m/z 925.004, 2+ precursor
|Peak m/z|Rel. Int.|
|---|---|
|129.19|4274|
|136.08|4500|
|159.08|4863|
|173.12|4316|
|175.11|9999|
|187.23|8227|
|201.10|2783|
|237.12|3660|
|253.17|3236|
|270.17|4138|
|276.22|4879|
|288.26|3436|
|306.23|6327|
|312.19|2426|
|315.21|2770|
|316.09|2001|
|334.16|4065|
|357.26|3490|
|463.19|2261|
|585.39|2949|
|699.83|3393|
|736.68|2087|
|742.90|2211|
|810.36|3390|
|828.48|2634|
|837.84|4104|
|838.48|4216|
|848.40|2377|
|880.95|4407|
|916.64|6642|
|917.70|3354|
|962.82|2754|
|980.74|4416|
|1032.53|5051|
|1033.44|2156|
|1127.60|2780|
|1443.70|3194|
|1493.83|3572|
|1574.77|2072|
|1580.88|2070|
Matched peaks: {"175.11": "y(1)", "276.22": "y(2)", "270.17": "b(2)", "357.26": "b(3)", "848.40": "y(7)-H2O", "253.17": "b(2)-NH3"}
Rank 1: LRSPGVLFLQFGEETR, 90%
Modifications: none; Intensity explained: 19%; Bond coverage: 4 of 15; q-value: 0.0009; Protein: SRC kinase signaling inhibitor 1 (Srcin1, Q9QWI6); Neutral mass: 1847.993 Da; Stretches of unproven order: L1-R2, P4-E14

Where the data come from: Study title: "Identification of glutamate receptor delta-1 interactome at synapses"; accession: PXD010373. The sample analysed here came from Mus musculus. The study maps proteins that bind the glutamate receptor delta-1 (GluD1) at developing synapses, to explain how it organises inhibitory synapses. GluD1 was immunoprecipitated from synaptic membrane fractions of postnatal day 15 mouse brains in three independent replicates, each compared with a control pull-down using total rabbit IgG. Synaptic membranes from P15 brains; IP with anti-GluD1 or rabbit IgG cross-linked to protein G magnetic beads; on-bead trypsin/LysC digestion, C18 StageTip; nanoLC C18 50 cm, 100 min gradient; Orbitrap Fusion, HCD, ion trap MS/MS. Recorded for this sample: strain: Swiss; material: brain synaptic membrane fraction; time: postnatal day 15; extract: immunoprecipitation, on-bead tryptic digest. Proteins were digested with trypsin. Acquisition details: instrument Orbitrap Fusion Lumos, fragmentation HCD. Fragments were measured at unit resolution, so match them within 0.5 m/z.